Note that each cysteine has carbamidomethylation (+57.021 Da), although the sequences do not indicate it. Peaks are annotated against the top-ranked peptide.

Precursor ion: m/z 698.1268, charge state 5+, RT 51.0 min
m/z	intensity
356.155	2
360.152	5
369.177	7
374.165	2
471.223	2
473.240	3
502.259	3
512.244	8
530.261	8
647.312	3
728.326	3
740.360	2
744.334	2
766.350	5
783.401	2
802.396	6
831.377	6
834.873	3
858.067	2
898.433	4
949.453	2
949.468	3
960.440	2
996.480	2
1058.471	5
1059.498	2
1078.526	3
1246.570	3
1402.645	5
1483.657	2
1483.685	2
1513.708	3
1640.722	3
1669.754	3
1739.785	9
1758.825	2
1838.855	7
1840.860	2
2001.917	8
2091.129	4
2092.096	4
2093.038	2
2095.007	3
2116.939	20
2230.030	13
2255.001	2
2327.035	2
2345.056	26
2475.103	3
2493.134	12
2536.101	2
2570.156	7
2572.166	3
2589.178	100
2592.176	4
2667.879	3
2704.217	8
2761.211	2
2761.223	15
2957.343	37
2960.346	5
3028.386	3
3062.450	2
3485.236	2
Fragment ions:
| m/z | ion |
|---|---|
| 802.396 | y7 |
| 949.468 | y8 +F |
| 1402.645 | y12 |
| 766.350 | y13(2+) +E |
| 834.873 | y14(2+) +H |
| 1739.785 | y15 +A |
| 1838.855 | y16 +V |
| 2001.917 | y17 +Y |
| 2116.939 | y18 +D |
| 2230.030 | y19 +I |
| 2345.056 | y20 +D |
| 1246.570 | y21(2+) +F |
| 831.377 | y21(3+) |
| 2589.178 | y22 +P |
| 2704.217 | y23 +D |
| 2761.223 | y24 +G |
| 2957.343 | y26 +PV |
| 3028.386 | y27 +A |
| 530.261 | b7 |
| 783.401 | b10 +PVG |
| 898.433 | b11 +D |
| 2327.035 | y20-18 |
| 2475.103 | y21-17 |
| 2572.166 | y22-17 |
| 512.244 | b7-18 |
| 2255.001 | b23-18 |
| 369.177 | internal-PVGD |
| 473.240 | internal-PFDI |
Peptide call: GVTGSGAPVGDPFDIDYVAHEMGHQFGANHTFR
Estimated confidence: very high, 99%
Mods: none | Share of listed intensity explained: 74% | Backbone bonds with an ion: 17 of 32 | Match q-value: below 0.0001 | Order not fixed by the main ion series: G1-G6, P8-V9, M22-Q25, G27-R33

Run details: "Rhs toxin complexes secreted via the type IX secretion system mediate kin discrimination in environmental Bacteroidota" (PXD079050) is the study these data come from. The analysed material came from Chryseobacterium nematophagum. Conditions of this sample: material: culture supernatant (secreted proteins); time: overnight culture; extract: TCA precipitation. Enzyme used for proteolysis: trypsin. Instrument | timsTOF HT.